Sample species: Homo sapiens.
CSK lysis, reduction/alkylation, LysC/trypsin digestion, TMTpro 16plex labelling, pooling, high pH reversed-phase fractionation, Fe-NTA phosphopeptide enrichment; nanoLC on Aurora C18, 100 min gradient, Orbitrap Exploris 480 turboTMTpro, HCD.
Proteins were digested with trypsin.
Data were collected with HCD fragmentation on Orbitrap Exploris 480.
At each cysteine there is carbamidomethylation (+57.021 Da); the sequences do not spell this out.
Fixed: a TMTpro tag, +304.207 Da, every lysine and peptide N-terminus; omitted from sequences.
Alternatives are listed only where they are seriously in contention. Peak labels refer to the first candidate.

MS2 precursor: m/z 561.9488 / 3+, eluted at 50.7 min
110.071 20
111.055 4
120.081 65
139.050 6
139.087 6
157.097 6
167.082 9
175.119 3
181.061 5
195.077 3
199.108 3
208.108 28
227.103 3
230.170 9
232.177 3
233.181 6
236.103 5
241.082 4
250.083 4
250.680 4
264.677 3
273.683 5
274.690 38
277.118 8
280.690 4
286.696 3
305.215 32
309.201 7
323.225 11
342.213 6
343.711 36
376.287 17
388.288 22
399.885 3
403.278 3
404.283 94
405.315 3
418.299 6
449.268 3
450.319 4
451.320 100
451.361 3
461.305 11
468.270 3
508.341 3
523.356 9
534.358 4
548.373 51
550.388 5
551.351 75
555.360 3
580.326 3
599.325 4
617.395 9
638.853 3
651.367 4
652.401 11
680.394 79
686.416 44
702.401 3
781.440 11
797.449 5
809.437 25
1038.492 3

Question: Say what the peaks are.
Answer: 451.320 -> y1 +K, 548.373 -> y2 +P, 274.690 -> y2^2, 404.283 -> b1 +V, 551.351 -> b2 +F, 680.394 -> b3 +E, 809.437 -> b4 +E, 617.395 -> y3-H3PO4, 309.201 -> y3-H3PO4^2, 1038.492 -> b6-H3PO4, 376.287 -> a1, 523.356 -> a2, 652.401 -> a3, 781.440 -> a4, 277.118 -> internal FE, 120.081 -> immonium F, 305.215 -> cleaved tag

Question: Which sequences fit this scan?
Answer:
* VFEECS[Phospho]PK (99%)

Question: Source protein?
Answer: Protein FAM117B (FAM117B, Q6P1L5), residues 479 to 486.

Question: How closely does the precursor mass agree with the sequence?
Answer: Calculated m/z 561.9485 implies an error of +0.6 ppm.

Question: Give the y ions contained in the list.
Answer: y1 and y2.